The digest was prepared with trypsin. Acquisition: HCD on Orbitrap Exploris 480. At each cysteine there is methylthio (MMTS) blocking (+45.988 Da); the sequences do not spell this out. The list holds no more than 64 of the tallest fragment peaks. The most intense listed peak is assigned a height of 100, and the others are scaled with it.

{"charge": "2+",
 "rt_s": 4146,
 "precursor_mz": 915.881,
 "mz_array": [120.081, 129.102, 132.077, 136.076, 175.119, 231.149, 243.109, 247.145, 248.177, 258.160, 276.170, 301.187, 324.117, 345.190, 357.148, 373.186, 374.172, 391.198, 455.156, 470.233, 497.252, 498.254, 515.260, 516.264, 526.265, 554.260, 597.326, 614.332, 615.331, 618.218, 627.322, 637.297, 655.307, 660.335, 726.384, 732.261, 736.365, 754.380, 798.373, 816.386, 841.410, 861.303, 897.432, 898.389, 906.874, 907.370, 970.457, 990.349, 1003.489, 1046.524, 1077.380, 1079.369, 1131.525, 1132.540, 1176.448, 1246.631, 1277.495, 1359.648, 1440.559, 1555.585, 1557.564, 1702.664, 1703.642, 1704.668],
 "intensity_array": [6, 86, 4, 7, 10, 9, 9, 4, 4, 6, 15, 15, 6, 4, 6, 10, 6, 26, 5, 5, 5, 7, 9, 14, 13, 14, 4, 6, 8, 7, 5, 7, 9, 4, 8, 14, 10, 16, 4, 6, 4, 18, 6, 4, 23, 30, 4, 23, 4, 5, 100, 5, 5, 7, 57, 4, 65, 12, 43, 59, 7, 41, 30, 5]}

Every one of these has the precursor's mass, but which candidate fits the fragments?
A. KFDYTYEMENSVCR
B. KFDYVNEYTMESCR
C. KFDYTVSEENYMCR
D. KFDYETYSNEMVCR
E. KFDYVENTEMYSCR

Pick C, KFDYTVSEENYMCR.

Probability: 0.99
Assigned peaks:
y1 +R: 175.119
y2 +C: 324.117
y3 +M: 455.156
y4 +Y: 618.218
y5 +N: 732.261
y6 +E: 861.303
y7 +E: 990.349
y8 +S: 1077.380
y9 +V: 1176.448
y10 +T: 1277.495
y11 +Y: 1440.559
y12 +D: 1555.585
y13 +F: 1702.664
b2 +KF: 276.170
b3 +D: 391.198
b4 +Y: 554.260
b5 +T: 655.307
b6 +V: 754.380
b7 +S: 841.410
b8 +E: 970.457
b2-18: 258.160
b3-18: 373.186
b3-17: 374.172
b5-18: 637.297
b6-18: 736.365
a2: 248.177
a4: 526.265
a6: 726.384
parent-18(2+): 906.874
parent-17(2+): 907.370
imm F: 120.081
imm Y: 136.076